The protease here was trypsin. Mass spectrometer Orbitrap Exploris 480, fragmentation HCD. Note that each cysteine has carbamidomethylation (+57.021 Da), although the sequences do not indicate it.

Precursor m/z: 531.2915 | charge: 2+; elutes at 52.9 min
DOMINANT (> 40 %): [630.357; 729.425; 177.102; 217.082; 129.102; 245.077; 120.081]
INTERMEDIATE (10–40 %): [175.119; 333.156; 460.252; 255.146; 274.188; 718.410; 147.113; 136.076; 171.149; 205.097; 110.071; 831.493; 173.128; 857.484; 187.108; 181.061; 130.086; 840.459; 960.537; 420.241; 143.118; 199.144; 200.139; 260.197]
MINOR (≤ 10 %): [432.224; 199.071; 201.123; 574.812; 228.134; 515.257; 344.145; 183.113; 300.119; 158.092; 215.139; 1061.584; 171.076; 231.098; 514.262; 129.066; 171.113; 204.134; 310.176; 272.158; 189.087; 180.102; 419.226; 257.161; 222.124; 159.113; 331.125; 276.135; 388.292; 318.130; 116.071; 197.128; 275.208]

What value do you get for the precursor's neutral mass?
1060.568 Da, i.e. (m/z − 1.00728) × 2.

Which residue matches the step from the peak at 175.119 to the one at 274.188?
They sit 99.069 apart, and that matches valine (V) (residue mass 99.068).

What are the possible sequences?
GFQVVAGEVR (confidence 0.99)

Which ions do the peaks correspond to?
175.119 (y1+); 274.188 (y2+); 460.252 (y4+); 630.357 (y6+); 729.425 (y7+); 857.484 (y8+); 205.097 (b2+); 333.156 (b3+); 432.224 (b4+); 158.092 (y1-NH3+); 257.161 (y2-NH3+); 840.459 (y8-NH3+); 420.241 (y8-H2O++); 514.262 (b5-NH3+); 177.102 (a2+); 129.066 (internal-AG); 143.118 (internal-VA-CO); 171.113 (internal-VA); 171.149 (internal-VV-CO); 199.144 (internal-VV); 200.139 (internal-QV-CO); 228.134 (internal-QV); 276.135 (internal-FQ); 120.081 (imm. F)
Likely also present: DEVVSTELSQDLKK/3 at m/z 530.95, with 147.113 (y1+); 245.077 (b2+); 275.208 (y2+); 344.145 (b3+); 388.292 (y3+); 718.410 (y6+); 831.493 (y7+); 960.537 (y8+); 1061.584 (y9+)